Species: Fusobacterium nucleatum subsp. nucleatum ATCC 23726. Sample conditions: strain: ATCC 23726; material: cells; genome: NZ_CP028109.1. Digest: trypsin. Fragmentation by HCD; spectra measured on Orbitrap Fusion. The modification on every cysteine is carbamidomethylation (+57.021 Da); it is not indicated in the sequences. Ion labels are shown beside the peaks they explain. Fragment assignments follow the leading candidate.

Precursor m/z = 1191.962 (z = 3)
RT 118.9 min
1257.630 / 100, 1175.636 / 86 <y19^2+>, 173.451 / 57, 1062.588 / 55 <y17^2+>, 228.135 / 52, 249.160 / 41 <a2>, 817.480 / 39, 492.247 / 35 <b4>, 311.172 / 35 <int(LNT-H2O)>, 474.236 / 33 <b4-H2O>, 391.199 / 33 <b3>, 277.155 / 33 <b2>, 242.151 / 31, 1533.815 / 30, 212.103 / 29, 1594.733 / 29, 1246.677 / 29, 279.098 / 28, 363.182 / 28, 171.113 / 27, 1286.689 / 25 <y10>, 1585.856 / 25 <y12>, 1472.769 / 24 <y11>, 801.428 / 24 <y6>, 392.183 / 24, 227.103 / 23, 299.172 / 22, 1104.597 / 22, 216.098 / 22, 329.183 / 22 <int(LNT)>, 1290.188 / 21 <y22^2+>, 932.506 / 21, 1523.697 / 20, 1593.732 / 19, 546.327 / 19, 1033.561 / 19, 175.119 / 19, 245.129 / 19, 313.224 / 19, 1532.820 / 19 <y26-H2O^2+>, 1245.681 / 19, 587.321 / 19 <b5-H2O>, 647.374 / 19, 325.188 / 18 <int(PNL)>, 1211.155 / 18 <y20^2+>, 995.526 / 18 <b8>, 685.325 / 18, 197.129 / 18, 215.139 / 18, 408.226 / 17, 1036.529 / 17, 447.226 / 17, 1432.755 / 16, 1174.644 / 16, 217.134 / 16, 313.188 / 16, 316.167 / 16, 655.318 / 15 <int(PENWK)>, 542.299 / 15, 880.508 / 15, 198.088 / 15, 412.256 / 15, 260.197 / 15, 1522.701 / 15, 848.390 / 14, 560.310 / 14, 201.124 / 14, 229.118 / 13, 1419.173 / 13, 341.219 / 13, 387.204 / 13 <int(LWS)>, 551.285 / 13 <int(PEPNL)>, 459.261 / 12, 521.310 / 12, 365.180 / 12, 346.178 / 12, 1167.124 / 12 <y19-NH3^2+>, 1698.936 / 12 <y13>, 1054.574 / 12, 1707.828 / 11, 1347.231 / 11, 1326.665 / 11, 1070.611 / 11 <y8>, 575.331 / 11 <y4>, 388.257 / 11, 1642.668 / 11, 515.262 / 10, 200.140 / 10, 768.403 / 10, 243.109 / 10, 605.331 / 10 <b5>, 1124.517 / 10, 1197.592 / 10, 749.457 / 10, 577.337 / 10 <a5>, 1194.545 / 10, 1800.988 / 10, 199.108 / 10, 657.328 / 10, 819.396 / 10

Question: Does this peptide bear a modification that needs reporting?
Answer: No, there is none to report.

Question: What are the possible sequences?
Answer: YLNTLYNLGTAPEPNLTILWSERLPENWKK
Reliability: almost certain
Next best: nothing close

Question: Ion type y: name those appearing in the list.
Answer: y4, y6, y8, y10, y11, y12, y13, y17, y19, y20 and y22.

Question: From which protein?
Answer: Formate acetyltransferase (pflB, D5RDZ7), residues 344 to 373.